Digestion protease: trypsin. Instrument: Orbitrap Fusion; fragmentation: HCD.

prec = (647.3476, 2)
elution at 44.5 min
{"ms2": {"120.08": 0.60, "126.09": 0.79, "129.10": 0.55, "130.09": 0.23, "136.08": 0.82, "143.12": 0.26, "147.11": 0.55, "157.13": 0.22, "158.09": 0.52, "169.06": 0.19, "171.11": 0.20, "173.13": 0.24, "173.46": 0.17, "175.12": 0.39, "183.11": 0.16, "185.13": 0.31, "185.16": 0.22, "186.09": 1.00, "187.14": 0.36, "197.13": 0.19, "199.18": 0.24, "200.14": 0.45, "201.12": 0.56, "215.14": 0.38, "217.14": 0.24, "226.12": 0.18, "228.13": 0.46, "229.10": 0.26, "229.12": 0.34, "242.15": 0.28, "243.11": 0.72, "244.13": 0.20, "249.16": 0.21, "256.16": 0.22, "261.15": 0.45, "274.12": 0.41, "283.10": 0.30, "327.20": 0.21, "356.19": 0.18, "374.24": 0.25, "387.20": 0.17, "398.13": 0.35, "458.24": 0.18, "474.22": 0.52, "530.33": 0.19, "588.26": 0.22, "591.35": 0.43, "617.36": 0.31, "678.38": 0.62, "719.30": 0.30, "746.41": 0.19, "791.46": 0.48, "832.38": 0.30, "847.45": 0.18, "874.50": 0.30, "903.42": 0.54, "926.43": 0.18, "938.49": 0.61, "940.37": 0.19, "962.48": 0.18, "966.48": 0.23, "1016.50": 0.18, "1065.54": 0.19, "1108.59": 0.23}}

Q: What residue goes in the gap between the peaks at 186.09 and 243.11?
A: Taking the difference yields 57.02, in agreement with glycine (G), residue mass 57.02.

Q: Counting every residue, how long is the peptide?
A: Residues: 12.

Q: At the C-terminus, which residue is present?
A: Lysine (K)

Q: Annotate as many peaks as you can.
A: 147.11: y1 +K, 591.35: y5, 678.38: y6 +S, 791.46: y7 +L, 938.49: y8 +M(ox), 1108.59: y10 +GI, 186.09: b2 +NA, 243.11: b3 +G, 356.19: b4 +I, 129.10: y1-18, 130.09: y1-17, 874.50: y8-64, 169.06: b2-17, 158.09: a2, 242.15: int. AGI, 120.08: immonium F

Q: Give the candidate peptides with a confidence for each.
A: NAGIM(ox)LSPTFVK [99%]